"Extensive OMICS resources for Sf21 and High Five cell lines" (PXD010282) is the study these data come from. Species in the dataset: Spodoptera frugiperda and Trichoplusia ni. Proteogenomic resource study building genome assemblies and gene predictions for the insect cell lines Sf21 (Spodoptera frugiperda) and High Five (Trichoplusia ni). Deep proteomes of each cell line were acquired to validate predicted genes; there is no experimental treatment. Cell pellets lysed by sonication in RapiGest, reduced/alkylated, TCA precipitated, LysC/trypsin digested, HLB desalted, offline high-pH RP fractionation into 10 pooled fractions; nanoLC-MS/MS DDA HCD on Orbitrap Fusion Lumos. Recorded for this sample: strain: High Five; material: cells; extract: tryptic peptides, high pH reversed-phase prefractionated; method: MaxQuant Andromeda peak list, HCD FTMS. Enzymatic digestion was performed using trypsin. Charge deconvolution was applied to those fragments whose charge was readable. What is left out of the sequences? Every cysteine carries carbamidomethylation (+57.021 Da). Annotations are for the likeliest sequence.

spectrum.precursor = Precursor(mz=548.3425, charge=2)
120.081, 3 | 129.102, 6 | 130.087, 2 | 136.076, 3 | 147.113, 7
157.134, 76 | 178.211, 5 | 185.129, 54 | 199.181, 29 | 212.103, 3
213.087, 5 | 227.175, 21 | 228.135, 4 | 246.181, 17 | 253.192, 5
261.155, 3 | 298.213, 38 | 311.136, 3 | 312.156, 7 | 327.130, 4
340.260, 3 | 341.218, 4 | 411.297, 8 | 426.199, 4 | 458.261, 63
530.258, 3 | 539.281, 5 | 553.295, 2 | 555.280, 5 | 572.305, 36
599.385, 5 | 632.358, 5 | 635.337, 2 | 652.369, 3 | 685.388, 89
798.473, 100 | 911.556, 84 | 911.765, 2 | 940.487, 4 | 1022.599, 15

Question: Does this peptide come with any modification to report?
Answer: The answer is no.

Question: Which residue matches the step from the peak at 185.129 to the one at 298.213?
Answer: A difference of 113.084 is observed; it matches leucine or isoleucine (L/I), residue mass 113.084.

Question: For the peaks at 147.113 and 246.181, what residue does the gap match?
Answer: Observed 99.068, residue mass 99.068, matched to valine (V).

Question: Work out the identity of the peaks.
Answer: 798.473: y7+, 685.388: y6+, 911.556: y8+, 157.134: a2+, 458.261: y4+, 185.129: b2+, 298.213: b3+, 572.305: y5+, 199.181: int II-CO, 227.175: int II, 246.181: y2+, 411.297: b4+, 312.156: int PDV, 147.113: y1+, 129.102: y1-H2O+, 555.280: y5-NH3+, 213.087: int PD, 228.135: int LN, 341.218: int LLN, 426.199: int NPDV, 327.130: int NPD, 212.103: int NP, 340.260: int IIL, 130.087: y1-NH3+

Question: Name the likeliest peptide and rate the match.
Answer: AIILLNPDVK (almost certain)